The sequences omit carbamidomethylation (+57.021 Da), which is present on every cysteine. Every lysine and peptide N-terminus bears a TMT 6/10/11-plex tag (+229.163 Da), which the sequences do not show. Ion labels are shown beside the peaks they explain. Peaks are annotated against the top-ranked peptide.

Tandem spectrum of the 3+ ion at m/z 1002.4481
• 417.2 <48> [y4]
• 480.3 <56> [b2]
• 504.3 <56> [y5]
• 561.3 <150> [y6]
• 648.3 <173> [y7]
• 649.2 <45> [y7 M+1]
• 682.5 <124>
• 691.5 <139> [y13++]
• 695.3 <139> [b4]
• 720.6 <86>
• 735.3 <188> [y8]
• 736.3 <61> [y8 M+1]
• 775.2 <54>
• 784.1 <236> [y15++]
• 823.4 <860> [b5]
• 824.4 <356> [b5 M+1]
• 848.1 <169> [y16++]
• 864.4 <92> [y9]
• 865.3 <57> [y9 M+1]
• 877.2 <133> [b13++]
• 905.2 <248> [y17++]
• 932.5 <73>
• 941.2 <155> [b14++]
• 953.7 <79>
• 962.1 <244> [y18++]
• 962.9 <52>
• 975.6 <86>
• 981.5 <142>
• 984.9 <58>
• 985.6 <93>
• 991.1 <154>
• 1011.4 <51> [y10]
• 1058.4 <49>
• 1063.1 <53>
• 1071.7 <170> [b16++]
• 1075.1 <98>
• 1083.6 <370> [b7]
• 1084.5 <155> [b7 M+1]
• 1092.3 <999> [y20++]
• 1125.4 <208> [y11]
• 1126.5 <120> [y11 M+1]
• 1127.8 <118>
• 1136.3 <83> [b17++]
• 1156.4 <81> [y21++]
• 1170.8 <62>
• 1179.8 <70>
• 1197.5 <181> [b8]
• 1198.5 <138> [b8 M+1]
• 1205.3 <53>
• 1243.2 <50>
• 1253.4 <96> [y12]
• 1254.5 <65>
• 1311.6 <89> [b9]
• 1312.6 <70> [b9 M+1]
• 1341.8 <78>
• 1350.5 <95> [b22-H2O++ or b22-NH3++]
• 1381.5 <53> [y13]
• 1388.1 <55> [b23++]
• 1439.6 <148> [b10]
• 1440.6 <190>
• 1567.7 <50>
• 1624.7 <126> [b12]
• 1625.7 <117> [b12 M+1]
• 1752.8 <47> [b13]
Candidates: {"SYSQQPYNNQGQQQNM[Oxidation]ESSGSQGGR": "99%"}
Modified residues: oxidation on M16
Calculated mass: 3004.3168 Da
Error: +1.9 ppm
Share of listed intensity explained: 78%
Bonds covered: 18 of 24
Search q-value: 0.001
Neutral mass: 3004.322 Da
Order not shown by the fragments: S1-Y2, S3-Q4, P6-Y7, G11-Q12, Q22-G23, G24-R25

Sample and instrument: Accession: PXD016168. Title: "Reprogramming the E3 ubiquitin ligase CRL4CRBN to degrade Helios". The specimen is from Homo sapiens. The sample: run type: fraction series; strain: Jurkat; material: cells; health: T-cell acute lymphoblastic leukemia cell line; time: 4 hours; tmt channels: vehicle (DMSO) x3, ALV1 1 µM, ALV2 1 µM; fraction: 1. Cleaved with trypsin. Instrument: Orbitrap Fusion Lumos; fragmentation: CID. MS2 resolution: low (0.5 m/z tolerance).